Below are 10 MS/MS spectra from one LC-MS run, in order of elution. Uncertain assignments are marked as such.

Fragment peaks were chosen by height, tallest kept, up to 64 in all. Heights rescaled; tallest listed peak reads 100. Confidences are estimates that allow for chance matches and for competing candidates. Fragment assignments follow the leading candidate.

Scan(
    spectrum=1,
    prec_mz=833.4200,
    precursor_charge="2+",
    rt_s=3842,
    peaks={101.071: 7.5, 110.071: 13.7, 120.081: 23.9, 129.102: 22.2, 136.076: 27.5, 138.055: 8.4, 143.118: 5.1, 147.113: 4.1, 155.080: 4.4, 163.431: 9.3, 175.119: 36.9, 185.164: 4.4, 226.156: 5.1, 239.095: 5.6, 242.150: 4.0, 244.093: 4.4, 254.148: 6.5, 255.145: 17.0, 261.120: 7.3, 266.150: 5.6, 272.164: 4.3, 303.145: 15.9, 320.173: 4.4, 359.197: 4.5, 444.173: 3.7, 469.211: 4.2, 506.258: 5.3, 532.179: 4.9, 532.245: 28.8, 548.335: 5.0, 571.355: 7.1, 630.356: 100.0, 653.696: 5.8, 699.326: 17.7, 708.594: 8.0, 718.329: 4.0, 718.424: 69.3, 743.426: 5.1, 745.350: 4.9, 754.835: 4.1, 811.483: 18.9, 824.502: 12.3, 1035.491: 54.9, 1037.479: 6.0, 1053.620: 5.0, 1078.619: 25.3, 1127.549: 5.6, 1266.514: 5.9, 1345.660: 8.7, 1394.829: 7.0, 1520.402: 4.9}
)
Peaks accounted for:
- 175.119: y(1) +R
- 630.356: y(6)
- 1345.660: y(12)
- 320.173: b(2) +YR
- 532.245: b(4) +PD
- 1035.491: b(8)
- 303.145: b(2)-NH3
- 244.093: internal-DQ
- 101.071: immonium Q
- 120.081: immonium F
- 136.076: immonium Y
Proposed sequence: YRPDQFLDPTSGLR selected as M+1
Est. probability: 0.50
Runners-up: none

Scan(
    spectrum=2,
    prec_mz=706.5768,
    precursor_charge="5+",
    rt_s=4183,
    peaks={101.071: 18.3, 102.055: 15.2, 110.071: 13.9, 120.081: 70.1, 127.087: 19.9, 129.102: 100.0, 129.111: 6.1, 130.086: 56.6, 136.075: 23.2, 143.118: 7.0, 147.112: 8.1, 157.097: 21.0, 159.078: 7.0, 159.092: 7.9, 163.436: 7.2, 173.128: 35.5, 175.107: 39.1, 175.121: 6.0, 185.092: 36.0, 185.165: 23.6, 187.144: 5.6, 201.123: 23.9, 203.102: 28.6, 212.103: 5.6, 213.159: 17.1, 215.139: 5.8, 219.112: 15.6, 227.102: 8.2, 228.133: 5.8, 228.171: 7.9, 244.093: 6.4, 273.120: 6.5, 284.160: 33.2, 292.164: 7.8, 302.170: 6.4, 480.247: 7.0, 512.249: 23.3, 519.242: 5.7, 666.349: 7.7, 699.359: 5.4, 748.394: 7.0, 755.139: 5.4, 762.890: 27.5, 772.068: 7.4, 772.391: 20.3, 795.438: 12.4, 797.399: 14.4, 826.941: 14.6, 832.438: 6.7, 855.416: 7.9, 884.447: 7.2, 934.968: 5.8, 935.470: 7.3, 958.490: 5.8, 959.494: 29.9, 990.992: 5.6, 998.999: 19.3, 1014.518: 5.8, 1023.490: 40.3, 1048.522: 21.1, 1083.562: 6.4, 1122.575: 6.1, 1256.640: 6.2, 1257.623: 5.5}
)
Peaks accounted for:
- 175.121: y(1) +R
- 797.399: y(6)
- 1023.490: y(8) +PE
- 512.249: y(8) 2+
- 762.890: y(12) 2+
- 826.941: y(13) 2+ +K
- 884.447: y(14) 2+ +D
- 934.968: y(15) 2+ +T
- 998.999: y(16) 2+ +Q
- 666.349: y(16) 3+
- 699.359: y(17) 3+ +V
- 748.394: y(18) 3+ +F
- 772.068: y(19) 3+ +A
- 203.102: b(2) +TT
- 302.170: b(3) +V
- 959.494: y(8)-CH4SO
- 480.247: y(8)-CH4SO 2+
- 185.092: b(2)-H2O
- 284.160: b(3)-H2O
- 1083.562: b(10)-H2O
- 175.107: a(2)
- 173.128: internal-TV-CO
- 185.165: internal-VL-CO
- 201.123: internal-TV
- 213.159: internal-VL
- 219.112: internal-AF
- 227.102: internal-PE
- 228.133: internal-VQ
- 228.171: internal-VK
- 244.093: internal-NE
- 292.164: internal-YK
- 101.071: immonium Q
- 102.055: immonium E
- 120.081: immonium F
- 136.075: immonium Y
- 935.470: y(15) 2+ isotope
Proposed sequence: TTVLVKNEESLAFVQTDKPIYKPEQTVM(ox)FR selected as M+1
Est. probability: 0.90
Runners-up: none
Modifications: oxidation on M28

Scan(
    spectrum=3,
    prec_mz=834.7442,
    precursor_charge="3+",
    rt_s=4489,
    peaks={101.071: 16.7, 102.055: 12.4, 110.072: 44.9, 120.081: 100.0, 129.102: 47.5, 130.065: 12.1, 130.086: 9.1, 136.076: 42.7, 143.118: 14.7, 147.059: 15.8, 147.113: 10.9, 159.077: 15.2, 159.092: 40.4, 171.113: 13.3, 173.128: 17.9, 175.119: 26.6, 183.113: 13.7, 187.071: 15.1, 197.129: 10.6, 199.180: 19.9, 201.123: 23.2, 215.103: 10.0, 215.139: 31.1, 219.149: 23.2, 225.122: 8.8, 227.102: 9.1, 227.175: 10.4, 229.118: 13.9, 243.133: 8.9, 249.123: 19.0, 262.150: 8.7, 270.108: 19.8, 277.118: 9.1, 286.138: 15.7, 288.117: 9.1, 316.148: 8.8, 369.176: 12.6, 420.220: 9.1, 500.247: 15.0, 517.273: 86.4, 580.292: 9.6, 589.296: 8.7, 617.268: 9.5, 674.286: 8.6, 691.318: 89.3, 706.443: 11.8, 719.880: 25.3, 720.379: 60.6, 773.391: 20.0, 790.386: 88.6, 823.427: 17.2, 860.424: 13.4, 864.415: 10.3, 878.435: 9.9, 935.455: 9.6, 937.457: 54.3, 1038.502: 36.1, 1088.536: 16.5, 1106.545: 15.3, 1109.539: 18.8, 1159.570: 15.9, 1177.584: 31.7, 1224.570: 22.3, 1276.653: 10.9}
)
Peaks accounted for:
- 175.119: y(1) +R
- 262.150: y(2) +S
- 420.220: y(4) +GT
- 517.273: y(5) +P
- 691.318: y(6) +C[+71.0371]
- 790.386: y(7) +V
- 937.457: y(8) +F
- 1038.502: y(9) +T
- 1109.539: y(10) +A
- 1224.570: y(11) +D
- 243.133: b(2) +EL
- 878.435: b(9)
- 1106.545: b(11) +LD
- 1177.584: b(12) +A
- 589.296: b(12) 2+
- 1276.653: b(13) +V
- 500.247: y(5)-NH3
- 674.286: y(6)-NH3
- 225.122: b(2)-H2O
- 369.176: b(4)-H2O
- 773.391: b(8)-H2O
- 860.424: b(9)-H2O
- 1088.536: b(11)-H2O
- 1159.570: b(12)-H2O
- 580.292: b(12)-H2O 2+
- 102.055: a(1)
- 215.139: a(2)
- 143.118: internal-LG-CO
- 159.077: internal-GT
- 171.113: internal-LG
- 173.128: internal-IS-CO
- 183.113: internal-IS-H2O
- 187.071: internal-DA
- 201.123: internal-IS
- 215.103: internal-VD
- 229.118: internal-LD
- 249.123: internal-TF
- 270.108: internal-DAT-H2O
- 286.138: internal-DAV
- 288.117: internal-DAT
- 316.148: internal-SLD
- 110.072: immonium H
- 120.081: immonium F
Proposed sequence: ELGSPHGISLDAVDATFVC[+71.0371]PGTSR selected as M+2
Est. probability: 0.90
Runners-up: none

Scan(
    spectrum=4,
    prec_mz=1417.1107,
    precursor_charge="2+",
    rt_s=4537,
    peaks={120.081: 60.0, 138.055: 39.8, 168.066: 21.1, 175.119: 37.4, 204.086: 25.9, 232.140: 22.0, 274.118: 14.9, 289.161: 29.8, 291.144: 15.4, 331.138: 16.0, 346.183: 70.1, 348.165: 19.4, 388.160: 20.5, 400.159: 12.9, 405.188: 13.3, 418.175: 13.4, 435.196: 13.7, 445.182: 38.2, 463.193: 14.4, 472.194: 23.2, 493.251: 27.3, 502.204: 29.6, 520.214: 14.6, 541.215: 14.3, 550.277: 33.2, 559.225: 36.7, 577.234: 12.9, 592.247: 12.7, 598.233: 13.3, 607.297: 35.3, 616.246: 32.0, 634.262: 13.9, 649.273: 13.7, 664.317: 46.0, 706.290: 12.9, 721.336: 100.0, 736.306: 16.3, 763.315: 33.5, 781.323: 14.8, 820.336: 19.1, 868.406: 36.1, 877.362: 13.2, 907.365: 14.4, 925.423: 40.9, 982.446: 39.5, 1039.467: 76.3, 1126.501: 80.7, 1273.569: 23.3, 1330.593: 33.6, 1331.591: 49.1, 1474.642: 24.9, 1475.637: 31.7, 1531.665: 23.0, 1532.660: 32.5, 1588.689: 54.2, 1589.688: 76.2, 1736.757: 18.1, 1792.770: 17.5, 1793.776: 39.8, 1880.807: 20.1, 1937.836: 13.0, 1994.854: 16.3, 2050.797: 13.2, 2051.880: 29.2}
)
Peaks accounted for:
- 175.119: y(1) +R
- 232.140: y(2) +G
- 289.161: y(3) +G
- 346.183: y(4) +G
- 493.251: y(5) +F
- 550.277: y(6) +G
- 607.297: y(7) +G
- 664.317: y(8) +G
- 721.336: y(9) +G
- 868.406: y(10) +F
- 925.423: y(11) +G
- 982.446: y(12) +G
- 1039.467: y(13) +G
- 463.193: b(6)
- 520.214: b(7) +G
- 331.138: b(4)-H2O
- 388.160: b(5)-H2O
- 445.182: b(6)-H2O
- 502.204: b(7)-H2O
- 907.365: b(12)-H2O
- 435.196: a(6)
- 120.081: immonium F
Proposed sequence: GSGFGGGSGFGGGSGFGGGSGFGGGGFGGGGFGGGR selected as M+2
Est. probability: 0.90
Runners-up: none
Modifications: none | Species: Sus scrofa

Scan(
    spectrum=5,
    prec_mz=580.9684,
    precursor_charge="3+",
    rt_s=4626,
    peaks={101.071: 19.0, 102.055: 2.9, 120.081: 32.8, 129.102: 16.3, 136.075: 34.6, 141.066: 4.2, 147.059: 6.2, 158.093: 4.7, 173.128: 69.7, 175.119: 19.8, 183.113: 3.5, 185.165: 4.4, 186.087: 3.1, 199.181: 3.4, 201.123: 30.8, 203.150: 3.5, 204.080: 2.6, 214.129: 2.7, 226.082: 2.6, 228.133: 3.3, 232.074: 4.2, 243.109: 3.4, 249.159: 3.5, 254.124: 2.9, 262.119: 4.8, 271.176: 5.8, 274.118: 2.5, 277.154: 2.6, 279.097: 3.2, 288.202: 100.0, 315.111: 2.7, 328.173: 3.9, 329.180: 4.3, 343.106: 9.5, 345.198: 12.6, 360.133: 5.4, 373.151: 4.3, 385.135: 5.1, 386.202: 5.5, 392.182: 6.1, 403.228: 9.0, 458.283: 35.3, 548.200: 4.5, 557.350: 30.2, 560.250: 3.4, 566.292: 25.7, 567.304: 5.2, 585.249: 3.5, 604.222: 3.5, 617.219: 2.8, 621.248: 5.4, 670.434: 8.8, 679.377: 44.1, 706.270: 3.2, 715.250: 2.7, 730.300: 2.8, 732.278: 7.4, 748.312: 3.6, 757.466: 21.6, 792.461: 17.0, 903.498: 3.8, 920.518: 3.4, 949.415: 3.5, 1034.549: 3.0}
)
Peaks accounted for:
- 175.119: y(1) +R
- 288.202: y(2) +I
- 403.228: y(3) +D
- 566.292: y(4) +Y
- 679.377: y(5) +L
- 792.461: y(6) +L
- 920.518: y(7) +Q
- 201.123: b(2) +TV
- 329.180: b(3) +Q
- 386.202: b(4) +G
- 560.250: b(5) +C[+71.0371]
- 949.415: b(8) +FNQ
- 158.093: y(1)-NH3
- 271.176: y(2)-NH3
- 903.498: y(7)-NH3
- 183.113: b(2)-H2O
- 173.128: a(2)
- 186.087: internal-QG
- 204.080: internal-GC[+71.0371]-CO
- 228.133: internal-VQ
- 232.074: internal-GC[+71.0371]
- 243.109: internal-NQ
- 249.159: internal-LY-CO
- 262.119: internal-FN
- 277.154: internal-LY
- 279.097: internal-YD
- 360.133: internal-QGC[+71.0371]
- 392.182: internal-LYD
- 101.071: immonium Q
- 120.081: immonium F
- 136.075: immonium Y
Proposed sequence: TVQGC[+71.0371]FNQLLYDIR
Est. probability: 0.90
Runners-up: none

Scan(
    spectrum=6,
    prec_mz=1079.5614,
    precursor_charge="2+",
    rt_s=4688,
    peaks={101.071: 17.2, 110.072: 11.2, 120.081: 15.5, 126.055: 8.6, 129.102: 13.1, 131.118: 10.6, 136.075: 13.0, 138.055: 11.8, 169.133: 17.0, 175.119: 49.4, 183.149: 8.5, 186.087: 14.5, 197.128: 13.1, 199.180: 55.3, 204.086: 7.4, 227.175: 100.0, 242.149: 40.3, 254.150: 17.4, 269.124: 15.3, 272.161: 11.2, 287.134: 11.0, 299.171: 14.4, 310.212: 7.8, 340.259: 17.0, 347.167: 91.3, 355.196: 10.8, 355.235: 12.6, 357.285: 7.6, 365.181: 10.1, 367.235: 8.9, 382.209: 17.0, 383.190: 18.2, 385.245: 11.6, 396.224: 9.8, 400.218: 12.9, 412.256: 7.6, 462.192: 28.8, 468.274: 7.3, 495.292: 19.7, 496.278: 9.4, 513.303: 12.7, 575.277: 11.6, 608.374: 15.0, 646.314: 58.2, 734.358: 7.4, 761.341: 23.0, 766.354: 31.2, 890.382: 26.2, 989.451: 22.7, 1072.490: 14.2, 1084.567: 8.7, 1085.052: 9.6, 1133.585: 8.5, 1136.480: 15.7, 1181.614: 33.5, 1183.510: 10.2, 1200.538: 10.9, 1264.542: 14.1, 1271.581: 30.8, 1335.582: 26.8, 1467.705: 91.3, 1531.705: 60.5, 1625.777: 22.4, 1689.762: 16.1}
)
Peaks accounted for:
- 175.119: y(1) +R
- 347.167: y(3) +GD
- 462.192: y(4) +D
- 575.277: y(5) +I
- 646.314: y(6) +A
- 761.341: y(7) +D
- 890.382: y(8) +E
- 989.451: y(9) +V
- 1136.480: y(10) +M(ox)
- 1264.542: y(11) +Q
- 1335.582: y(12) +A
- 1531.705: y(14) +PV
- 766.354: y(14) 2+
- 1689.762: y(16) +GT
- 227.175: b(2) +IL
- 340.259: b(3) +L
- 1072.490: y(10)-CH4SO
- 1200.538: y(11)-CH4SO
- 1271.581: y(12)-CH4SO
- 1467.705: y(14)-CH4SO
- 734.358: y(14)-CH4SO 2+
- 1625.777: y(16)-CH4SO
- 608.374: b(6)-H2O
- 199.180: a(2)
- 169.133: internal-PV-CO
- 186.087: internal-QG
- 197.128: internal-PV
- 242.149: internal-LQ
- 269.124: internal-QGT-H2O
- 287.134: internal-QGT
- 299.171: internal-LQG
- 355.196: internal-GTPV
- 355.235: internal-LLQ
- 396.224: internal-PVAQ
- 400.218: internal-LQGT
- 412.256: internal-LLQG
- 101.071: immonium Q
Proposed sequence: ILLQGTPVAQM(ox)VEDAIDGDR selected as M+1
Est. probability: 0.90
Runners-up: none
Modifications: oxidation on M11

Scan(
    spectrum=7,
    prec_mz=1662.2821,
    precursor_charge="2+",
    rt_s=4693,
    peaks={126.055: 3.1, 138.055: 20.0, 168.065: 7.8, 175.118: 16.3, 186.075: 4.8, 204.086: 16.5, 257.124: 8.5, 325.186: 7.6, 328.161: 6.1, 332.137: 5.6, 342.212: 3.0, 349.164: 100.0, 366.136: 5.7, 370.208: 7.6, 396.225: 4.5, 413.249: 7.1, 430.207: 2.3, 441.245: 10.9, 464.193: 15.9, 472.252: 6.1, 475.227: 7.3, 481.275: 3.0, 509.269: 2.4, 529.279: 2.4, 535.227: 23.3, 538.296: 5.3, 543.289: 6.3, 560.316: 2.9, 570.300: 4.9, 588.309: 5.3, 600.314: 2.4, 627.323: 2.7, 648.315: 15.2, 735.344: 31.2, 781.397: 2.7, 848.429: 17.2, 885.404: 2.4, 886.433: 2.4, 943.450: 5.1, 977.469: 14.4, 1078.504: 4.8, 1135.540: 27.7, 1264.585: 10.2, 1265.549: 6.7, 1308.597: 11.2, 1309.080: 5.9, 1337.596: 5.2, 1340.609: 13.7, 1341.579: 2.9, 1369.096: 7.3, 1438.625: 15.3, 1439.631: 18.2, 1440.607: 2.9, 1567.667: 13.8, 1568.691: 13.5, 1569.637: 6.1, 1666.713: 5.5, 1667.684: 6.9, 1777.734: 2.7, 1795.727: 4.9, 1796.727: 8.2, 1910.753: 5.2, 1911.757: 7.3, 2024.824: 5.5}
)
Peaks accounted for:
- 175.118: y(1) +R
- 349.164: y(2) +C[+71.0371]
- 464.193: y(3) +D
- 535.227: y(4) +A
- 648.315: y(5) +L
- 735.344: y(6) +S
- 848.429: y(7) +L
- 977.469: y(8) +E
- 1078.504: y(9) +T
- 1135.540: y(10) +G
- 1264.585: y(11) +E
- 1438.625: y(12) +C[+71.0371]
- 1567.667: y(13) +E
- 1666.713: y(14) +V
- 370.208: b(5)
- 441.245: b(6) +A
- 588.309: b(7) +F
- 886.433: b(11)
- 943.450: b(12) +G
- 332.137: y(2)-NH3
- 570.300: b(7)-H2O
- 627.323: b(8)-H2O
- 781.397: b(10)-H2O
- 342.212: a(5)
- 413.249: a(6)
- 560.316: a(7)
- 257.124: internal-GGAA
- 509.269: internal-PGSGPI
- 1439.631: y(12) isotope
Proposed sequence: ALGGAAFGPGSGPIM[+15.9949]LDEVEC[+71.0371]EGTELSLADC[+71.0371]R
Est. probability: 0.90
Runners-up: none

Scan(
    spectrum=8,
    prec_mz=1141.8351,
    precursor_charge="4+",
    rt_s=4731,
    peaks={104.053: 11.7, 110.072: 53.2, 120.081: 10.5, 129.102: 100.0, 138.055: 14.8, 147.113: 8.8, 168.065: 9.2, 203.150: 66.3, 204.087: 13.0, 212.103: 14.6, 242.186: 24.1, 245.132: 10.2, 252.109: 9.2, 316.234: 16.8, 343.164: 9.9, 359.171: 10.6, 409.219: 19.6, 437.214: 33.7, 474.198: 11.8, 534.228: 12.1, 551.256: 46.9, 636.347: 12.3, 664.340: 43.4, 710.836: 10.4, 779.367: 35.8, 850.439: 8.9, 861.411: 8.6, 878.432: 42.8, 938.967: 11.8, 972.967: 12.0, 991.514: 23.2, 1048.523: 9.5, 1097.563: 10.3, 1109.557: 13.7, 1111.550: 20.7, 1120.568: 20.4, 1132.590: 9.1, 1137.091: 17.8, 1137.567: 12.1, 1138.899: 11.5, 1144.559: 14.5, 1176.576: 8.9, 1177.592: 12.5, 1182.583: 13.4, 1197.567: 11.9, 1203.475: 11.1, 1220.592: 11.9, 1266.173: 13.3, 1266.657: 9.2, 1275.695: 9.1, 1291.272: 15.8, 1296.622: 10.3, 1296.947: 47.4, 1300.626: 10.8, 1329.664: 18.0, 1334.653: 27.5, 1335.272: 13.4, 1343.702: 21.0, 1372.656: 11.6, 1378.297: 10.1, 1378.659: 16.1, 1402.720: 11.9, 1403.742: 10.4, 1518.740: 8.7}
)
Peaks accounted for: no assignments
Proposed sequence: not identified

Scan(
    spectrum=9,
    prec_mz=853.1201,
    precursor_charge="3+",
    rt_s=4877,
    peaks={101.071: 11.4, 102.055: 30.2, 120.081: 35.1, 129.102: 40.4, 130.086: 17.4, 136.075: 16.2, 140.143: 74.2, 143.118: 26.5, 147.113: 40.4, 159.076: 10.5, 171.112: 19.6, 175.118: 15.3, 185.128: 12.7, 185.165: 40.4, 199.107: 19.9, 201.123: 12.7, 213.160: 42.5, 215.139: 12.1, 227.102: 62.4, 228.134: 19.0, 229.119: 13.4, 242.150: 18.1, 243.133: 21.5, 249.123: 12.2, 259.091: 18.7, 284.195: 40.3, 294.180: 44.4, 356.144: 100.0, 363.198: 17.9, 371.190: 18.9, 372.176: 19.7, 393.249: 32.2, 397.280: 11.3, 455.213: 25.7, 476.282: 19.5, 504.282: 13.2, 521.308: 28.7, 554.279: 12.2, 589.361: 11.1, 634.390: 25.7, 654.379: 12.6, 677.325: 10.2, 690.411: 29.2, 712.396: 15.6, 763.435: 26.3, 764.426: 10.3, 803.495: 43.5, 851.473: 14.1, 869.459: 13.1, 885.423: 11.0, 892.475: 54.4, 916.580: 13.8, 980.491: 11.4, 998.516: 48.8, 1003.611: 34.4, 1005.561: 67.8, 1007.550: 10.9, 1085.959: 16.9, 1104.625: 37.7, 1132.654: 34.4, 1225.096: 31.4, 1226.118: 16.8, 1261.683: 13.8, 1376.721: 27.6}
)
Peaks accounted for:
- 147.113: y(1) +K
- 294.180: y(2) +F
- 393.249: y(3) +V
- 521.308: y(4) +Q
- 634.390: y(5) +L
- 763.435: y(6) +E
- 892.475: y(7) +E
- 1005.561: y(8) +L
- 1104.625: y(9) +V
- 213.160: b(2) +VI
- 284.195: b(3) +A
- 397.280: b(4) +L
- 654.379: b(6) +QE
- 998.516: b(10)
- 129.102: y(1)-H2O
- 130.086: y(1)-NH3
- 504.282: y(4)-NH3
- 185.165: a(2)
- 356.144: internal-EPE
- 371.190: internal-LQE
- 372.176: internal-LEE
- 455.213: internal-PEEV
- 554.279: internal-PEEVV
- 101.071: immonium Q
- 102.055: immonium E
- 120.081: immonium F
Proposed sequence: VIALQEGSAEPEEVVLEELQVFK selected as M+1
Est. probability: 0.99
Runners-up: none
Modifications: none

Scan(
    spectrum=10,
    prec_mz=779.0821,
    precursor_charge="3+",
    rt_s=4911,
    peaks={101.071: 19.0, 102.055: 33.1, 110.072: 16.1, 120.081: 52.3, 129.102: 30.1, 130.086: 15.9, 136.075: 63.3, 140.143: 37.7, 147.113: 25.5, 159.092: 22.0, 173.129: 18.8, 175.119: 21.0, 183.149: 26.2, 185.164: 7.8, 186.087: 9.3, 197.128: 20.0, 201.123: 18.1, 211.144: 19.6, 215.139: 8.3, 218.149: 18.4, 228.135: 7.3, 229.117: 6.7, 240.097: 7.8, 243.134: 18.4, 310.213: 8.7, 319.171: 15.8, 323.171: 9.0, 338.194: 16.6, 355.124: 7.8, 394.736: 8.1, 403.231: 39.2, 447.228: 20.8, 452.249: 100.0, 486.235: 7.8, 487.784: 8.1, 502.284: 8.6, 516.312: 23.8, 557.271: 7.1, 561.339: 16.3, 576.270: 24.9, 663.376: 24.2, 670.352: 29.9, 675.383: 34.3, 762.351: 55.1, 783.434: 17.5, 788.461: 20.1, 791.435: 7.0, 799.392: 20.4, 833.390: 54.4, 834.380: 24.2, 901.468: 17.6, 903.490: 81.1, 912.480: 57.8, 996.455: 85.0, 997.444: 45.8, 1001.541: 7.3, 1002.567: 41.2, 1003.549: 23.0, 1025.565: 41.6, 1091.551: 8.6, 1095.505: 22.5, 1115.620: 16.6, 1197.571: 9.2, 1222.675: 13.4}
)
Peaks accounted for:
- 175.119: y(1) +R
- 319.171: y(3) +GS
- 447.228: y(4) +Q
- 576.270: y(5) +E
- 762.351: y(6) +W
- 833.390: y(7) +A
- 996.455: y(8) +Y
- 1095.505: y(9) +V
- 211.144: b(2) +LP
- 670.352: b(6)
- 783.434: b(7) +L
- 912.480: b(8) +E
- 1025.565: b(9) +L
- 1222.675: b(11)-NH3
- 183.149: a(2)
- 323.171: internal-PPQ
- 486.235: internal-PPQY
- 557.271: internal-PPQYA
- 101.071: immonium Q
- 102.055: immonium E
- 136.075: immonium Y
- 159.092: immonium W
Proposed sequence: LPPQYALELLTVYAWEQGSR selected as M+1
Est. probability: 0.99
Runners-up: none
Modifications: none

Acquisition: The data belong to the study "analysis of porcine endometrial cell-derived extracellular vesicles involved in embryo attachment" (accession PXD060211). In terms of species, the sample is from Sus scrofa domesticus. The peptides come from proteins digested with trypsin. The instrument was Q Exactive.